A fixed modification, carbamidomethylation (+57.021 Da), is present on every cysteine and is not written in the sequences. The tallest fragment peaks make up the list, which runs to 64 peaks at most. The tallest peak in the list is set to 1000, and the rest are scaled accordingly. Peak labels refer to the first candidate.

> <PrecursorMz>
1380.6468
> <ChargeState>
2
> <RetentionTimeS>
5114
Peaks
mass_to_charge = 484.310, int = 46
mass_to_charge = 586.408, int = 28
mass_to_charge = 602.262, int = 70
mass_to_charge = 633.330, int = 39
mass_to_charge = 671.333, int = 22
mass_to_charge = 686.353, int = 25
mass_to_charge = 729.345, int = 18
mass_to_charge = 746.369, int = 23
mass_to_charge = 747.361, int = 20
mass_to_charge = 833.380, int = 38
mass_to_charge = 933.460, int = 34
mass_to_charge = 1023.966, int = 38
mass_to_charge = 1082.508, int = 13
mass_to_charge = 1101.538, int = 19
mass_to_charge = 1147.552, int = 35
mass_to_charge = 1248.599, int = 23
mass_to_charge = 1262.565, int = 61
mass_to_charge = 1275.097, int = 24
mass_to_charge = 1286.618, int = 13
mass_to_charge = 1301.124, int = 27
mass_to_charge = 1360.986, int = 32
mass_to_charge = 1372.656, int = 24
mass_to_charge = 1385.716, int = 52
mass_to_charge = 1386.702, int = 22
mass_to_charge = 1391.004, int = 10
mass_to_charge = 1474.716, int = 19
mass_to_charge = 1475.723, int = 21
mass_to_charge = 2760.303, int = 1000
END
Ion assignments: y6 = 746.37 | y7 +S = 833.38 | y11 = 1147.55 | y12 +D = 1262.57 | y14 +VI = 1474.72 | b6 = 671.33 | b11 = 1286.62 | y6-NH3 = 729.35 | b10-H2O = 1082.51 | p = 2760.30 | y14 M+1 = 1475.72
Putative peptide: LVTDQNISDNWVIDSGAVSDWNVGR
Reliability: good, 90%
Alternative assignments: none in contention
Molecular formula: C119H182N34O42
Precursor error: -13.1 ppm
Matched intensity: 70%
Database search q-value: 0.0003
Order not shown by the fragments: L1-N6, I7-W11, V12-I13, S15-V18, D20-R25

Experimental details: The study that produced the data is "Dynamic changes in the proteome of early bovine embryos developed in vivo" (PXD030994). The biological material was derived from Bos taurus. The study follows proteome changes across preimplantation development of bovine embryos produced in vivo in superovulated, inseminated donor cows. Pools of embryos at successive stages (8-12 cell, morula, compact morula, blastocyst in these runs) were compared by label-free spectral counting, with pairwise comparisons between consecutive stages. Recorded for this sample: strain: Holstein (donor dams); material: pooled embryos; setting: developed in vivo; time: 8-12 cell stage. Peptides were produced with trypsin as the protease. Acquired on timsTOF Pro.